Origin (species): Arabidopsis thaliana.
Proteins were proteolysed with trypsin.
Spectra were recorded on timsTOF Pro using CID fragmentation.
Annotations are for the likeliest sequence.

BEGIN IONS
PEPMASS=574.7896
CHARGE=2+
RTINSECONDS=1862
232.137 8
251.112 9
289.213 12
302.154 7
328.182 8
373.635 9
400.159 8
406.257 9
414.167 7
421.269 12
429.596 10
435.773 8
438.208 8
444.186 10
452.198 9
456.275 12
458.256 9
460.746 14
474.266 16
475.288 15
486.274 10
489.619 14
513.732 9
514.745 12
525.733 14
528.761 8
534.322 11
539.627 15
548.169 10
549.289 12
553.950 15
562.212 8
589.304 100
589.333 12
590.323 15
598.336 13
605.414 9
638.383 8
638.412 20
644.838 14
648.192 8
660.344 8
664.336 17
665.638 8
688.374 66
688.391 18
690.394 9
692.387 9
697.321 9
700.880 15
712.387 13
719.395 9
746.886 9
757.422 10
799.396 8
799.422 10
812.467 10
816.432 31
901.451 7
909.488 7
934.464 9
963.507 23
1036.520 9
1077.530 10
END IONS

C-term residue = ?
The residue is arginine (R).

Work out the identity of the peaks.
232.137 y2 | 474.266 y4 | 589.304 y5 | 688.374 y6 | 816.432 y7 | 963.507 y8 | 1077.530 y9 | 799.396 y7-NH3 | 444.186 b4-NH3

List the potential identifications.
ANFQVDEIGR, 99%

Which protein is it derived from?
ATP synthase subunit alpha, mitochondrial (ATPA, P92549), residues 23 to 32 (other genes whose proteins hold it: 5).

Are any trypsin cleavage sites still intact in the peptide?
It has none.

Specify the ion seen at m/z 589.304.
m/z 589.304 is due to y5, that is, the last 5 residues (DEIGR), charge 1+.

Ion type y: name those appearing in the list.
y2, y4, y5, y6, y7, y8 and y9.